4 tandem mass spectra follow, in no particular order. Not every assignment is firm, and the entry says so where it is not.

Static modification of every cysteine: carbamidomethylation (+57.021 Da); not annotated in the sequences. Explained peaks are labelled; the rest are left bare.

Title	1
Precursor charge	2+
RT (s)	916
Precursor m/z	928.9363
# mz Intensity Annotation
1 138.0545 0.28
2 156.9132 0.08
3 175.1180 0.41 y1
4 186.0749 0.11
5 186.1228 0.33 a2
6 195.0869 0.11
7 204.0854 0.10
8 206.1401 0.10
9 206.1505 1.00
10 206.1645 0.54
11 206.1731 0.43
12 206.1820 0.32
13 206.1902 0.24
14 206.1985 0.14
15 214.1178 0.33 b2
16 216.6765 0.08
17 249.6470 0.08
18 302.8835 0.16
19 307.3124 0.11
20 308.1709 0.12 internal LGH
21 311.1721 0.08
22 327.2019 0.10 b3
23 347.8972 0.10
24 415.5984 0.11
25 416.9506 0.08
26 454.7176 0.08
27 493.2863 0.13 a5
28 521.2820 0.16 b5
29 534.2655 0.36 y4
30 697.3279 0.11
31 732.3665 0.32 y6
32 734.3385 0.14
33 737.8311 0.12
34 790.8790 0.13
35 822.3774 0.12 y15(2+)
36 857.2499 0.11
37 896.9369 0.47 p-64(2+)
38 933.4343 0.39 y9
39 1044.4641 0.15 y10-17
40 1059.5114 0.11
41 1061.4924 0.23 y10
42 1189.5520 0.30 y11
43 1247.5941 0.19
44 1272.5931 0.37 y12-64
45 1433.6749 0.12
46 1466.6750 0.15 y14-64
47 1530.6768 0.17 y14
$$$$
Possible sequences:
* NVLGHM[Oxidation]QQGGSPTPFDR 99%
PTMs: oxidation on M6; Monoisotopic mass: 1855.8635 Da; Precursor error: -3.0 ppm; Bonds covered: 9 of 16; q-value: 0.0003; Protein: ATP-dependent 6-phosphofructokinase, muscle type (Pfkm, P47857); Location: 657-673; Species: Mus musculus

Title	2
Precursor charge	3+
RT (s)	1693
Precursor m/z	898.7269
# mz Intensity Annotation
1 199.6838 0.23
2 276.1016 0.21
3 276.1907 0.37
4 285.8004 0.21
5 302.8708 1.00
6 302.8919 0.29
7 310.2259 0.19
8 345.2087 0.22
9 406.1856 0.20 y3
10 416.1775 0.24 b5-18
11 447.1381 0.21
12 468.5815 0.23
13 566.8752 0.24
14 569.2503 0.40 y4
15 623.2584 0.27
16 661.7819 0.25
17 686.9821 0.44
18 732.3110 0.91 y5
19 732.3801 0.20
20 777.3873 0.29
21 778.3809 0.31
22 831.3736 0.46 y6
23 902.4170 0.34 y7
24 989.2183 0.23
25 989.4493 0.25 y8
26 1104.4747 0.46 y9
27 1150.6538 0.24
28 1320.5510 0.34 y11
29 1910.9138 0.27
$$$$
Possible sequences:
* SSSTAYM[Oxidation]ELSSLTSEDSAVYYCAR 75%
* SSSTAYM[Oxidation]QLSSLTSEDSAVYYCAR at M+1 15%

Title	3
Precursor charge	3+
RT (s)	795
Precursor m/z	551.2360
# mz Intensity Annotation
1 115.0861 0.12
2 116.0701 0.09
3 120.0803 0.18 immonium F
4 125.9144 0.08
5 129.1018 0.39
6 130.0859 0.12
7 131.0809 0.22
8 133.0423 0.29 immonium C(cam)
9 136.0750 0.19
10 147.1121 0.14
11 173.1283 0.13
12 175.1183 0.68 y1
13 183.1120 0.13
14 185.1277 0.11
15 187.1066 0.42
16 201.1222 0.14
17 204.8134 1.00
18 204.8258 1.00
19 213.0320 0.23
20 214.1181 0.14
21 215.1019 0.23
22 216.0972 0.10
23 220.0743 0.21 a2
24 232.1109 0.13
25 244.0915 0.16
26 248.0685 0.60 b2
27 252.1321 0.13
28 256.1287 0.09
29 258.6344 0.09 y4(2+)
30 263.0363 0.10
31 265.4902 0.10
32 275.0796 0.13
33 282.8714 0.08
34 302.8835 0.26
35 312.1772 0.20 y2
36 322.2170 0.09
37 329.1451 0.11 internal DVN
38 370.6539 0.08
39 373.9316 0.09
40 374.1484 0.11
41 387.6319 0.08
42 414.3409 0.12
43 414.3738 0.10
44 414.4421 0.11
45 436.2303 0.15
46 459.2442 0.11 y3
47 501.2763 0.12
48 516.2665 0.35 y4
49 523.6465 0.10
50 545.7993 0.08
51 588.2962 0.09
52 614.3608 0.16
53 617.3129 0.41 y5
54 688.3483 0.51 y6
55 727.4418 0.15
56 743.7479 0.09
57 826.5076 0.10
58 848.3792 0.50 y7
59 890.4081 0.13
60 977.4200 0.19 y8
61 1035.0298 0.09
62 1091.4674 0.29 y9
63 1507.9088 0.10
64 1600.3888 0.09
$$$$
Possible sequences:
* SCVDVNECATGFHR 99%
PTMs: only the fixed ones; Monoisotopic mass: 1650.6879 Da; Precursor error: -1.0 ppm; Bonds covered: 10 of 13; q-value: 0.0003

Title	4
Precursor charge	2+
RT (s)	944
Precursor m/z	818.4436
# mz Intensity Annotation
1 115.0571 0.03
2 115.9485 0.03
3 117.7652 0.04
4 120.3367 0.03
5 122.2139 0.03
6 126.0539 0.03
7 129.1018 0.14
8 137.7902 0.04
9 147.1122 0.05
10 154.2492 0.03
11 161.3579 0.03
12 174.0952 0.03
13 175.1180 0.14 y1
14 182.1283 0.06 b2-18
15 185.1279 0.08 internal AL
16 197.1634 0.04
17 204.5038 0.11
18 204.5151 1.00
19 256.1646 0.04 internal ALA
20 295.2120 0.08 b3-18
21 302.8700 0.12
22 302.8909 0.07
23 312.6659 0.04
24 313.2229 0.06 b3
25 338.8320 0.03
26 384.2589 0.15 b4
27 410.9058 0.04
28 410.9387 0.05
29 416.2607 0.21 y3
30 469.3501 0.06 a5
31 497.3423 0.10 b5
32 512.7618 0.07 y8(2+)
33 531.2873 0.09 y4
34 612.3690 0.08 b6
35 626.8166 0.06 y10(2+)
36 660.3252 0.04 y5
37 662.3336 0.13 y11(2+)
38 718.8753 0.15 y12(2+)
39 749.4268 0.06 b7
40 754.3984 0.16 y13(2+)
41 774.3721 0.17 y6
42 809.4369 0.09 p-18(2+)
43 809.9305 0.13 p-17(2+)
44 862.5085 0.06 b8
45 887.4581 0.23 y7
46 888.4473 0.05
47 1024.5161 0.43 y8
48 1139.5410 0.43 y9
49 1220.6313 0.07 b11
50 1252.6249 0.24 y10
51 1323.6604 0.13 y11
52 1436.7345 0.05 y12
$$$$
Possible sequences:
* KALAIDHLNEDQLR 99%
PTMs: none; Monoisotopic mass: 1634.8740 Da; Precursor error: -0.8 ppm; Bonds covered: 12 of 13; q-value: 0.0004; Protein: Troponin T, cardiac muscle (Tnnt2, P50752); Location: 230-243; Species: Mus musculus

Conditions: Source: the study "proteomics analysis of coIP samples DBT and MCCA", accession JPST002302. Material from Mus musculus was analysed. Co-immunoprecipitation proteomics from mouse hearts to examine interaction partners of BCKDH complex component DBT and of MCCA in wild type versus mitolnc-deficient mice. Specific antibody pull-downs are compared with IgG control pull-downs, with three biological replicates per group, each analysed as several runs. Digestion of the proteins employed trypsin. Instrument: Q Exactive; fragmentation: HCD.